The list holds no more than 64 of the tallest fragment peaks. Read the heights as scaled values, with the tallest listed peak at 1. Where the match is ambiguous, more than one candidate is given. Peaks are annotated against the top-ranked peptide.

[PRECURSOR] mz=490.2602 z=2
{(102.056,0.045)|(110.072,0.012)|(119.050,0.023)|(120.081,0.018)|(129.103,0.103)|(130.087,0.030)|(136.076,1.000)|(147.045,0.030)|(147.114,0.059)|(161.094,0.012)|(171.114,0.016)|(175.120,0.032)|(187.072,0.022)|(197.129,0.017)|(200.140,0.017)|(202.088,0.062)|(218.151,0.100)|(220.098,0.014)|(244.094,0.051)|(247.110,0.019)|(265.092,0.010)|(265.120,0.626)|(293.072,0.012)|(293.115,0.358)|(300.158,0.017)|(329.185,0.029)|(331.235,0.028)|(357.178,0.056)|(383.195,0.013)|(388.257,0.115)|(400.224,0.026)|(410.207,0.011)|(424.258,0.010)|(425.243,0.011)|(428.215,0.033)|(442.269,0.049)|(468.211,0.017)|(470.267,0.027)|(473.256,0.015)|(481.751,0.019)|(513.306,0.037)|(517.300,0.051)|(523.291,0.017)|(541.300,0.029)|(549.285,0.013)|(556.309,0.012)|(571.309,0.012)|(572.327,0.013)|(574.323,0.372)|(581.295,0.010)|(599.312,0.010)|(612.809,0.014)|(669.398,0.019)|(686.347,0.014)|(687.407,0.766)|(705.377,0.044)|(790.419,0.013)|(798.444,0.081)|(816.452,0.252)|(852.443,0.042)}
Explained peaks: 147.114 (y1+ +K), 218.151 (y2+ +A), 331.235 (y3+ +L), 388.257 (y4+ +G), 517.300 (y5+ +E), 574.323 (y6+ +G), 687.407 (y7+ +L), 816.452 (y8+ +E), 293.115 (b2+ +YE), 129.103 (y1-H2O+), 130.087 (y1-NH3+), 200.140 (y2-H2O+), 556.309 (y6-H2O+), 669.398 (y7-H2O+), 798.444 (y8-H2O+), 265.120 (a2+), 481.751 (p-NH3++), 171.114 (internal-LG), 187.072 (internal-GE), 244.094 (internal-GEG), 300.158 (internal-ELG), 357.178 (internal-LGEG), 102.056 (imm E), 136.076 (imm Y)
Putative peptide: YELGEGLAK
Confidence: 99%
Other possibilities: n/a
Chemical formula: C44H70N10O15
Monoisotopic mass: 978.5022 Da
Mass error: +3.7 ppm
Matched intensity: 85%
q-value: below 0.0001
Species: Acididesulfobacillus acetoxydans
Precursor neutral mass: 978.506 Da

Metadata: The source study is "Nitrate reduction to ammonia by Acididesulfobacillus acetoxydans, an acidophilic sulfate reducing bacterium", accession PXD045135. Derived from Acididesulfobacillus acetoxydans. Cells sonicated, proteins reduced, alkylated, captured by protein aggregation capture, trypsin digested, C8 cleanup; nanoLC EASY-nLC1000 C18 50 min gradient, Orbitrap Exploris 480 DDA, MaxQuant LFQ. The sample: strain: DSM 29876; material: cells; medium: anoxic basal medium with glycerol and yeast extract; time: mid-exponential phase; treatment: nitrate as electron acceptor (20 mM nitrate). Enzyme used for proteolysis: trypsin. MS2 spectra: HCD, acquired on Orbitrap Exploris 480.